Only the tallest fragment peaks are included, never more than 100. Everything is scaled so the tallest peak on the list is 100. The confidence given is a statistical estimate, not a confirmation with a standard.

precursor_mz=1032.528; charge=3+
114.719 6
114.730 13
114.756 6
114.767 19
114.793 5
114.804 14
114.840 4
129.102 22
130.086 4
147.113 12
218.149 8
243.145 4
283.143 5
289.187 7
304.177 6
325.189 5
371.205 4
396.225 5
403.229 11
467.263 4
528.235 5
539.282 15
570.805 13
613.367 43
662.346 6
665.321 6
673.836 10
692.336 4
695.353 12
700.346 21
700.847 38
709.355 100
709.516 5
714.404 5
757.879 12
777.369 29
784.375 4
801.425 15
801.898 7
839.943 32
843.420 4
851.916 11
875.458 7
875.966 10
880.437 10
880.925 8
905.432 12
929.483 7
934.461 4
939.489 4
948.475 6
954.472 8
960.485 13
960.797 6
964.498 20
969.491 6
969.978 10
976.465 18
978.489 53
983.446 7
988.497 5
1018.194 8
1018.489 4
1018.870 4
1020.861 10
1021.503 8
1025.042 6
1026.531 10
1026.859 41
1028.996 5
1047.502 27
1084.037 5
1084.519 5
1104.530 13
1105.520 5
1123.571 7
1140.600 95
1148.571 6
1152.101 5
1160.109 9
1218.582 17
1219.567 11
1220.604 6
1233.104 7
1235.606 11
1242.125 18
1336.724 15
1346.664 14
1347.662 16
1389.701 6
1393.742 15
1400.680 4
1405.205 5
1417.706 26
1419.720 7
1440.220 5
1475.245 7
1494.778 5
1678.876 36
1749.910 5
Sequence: FRINMDQAAGNKAPSTGPVPNQSTPLNAAK (very strong, 99%)
PTMs: none
Chemical formula: C132H215N41O43S
Calculated monoisotopic mass: 3094.5618 Da
Explained intensity: 75%
Source protein: Uncharacterized protein (Amuc_1731, B2UMJ3)
Residues: 31-60
Organism: Akkermansia muciniphila
Peak labels: y1-H2O+ 129.102; y1-NH3+ 130.086; y1+ 147.113; y2+ 218.149; internal-NK 243.145; y3+ 289.187; b2+ 304.177; internal-PLN 325.189; internal-AGNK 371.205; internal-PLNA 396.225; y4+ 403.229; internal-PLNAA 467.263; internal-PSTGPV 539.282; y11++ 570.805; y6+ 613.367; b5+ 662.346; b12-NH3++ 665.321; b12++ 673.836; b13-H2O++ 700.346; b13-NH3++ 700.847; b13++ 709.355; y7+ 714.404; b14++ 757.879; b6+ 777.369; y17++ 839.943; b16++ 851.916; y18++ 875.458; y18++ isotope 875.966; b17++ 880.437; b7+ 905.432; a8+ 948.475; b19-H2O++ 969.491; b19-NH3++ 969.978; b8+ 976.465; b19++ 978.489; y21++ 1025.042; p-H2O+++ 1026.531; p-NH3+++ 1026.859; b9+ 1047.502; b21++ 1084.037; b10+ 1104.530; y11-NH3+ 1123.571; y11+ 1140.600; y24++ 1160.109; b11+ 1218.582; b24-H2O++ 1233.104; b24++ 1242.125; y13+ 1336.724; b12+ 1346.664; b12+ isotope 1347.662; a13+ 1389.701; y14+ 1393.742; b13-NH3+ 1400.680; b13+ 1417.706; b29++ 1475.245; y15+ 1494.778; y17+ 1678.876; y18+ 1749.910

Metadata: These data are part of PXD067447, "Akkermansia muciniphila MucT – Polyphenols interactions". Sample: Akkermansia muciniphila ATCC BAA-835. Recorded for this sample: strain: MucT (ATCC BAA-835); material: cells; medium: basal medium; treatment: vehicle control; time: 12 h. The peptides result from digestion with trypsin. Data were collected with HCD fragmentation on Orbitrap Exploris 480.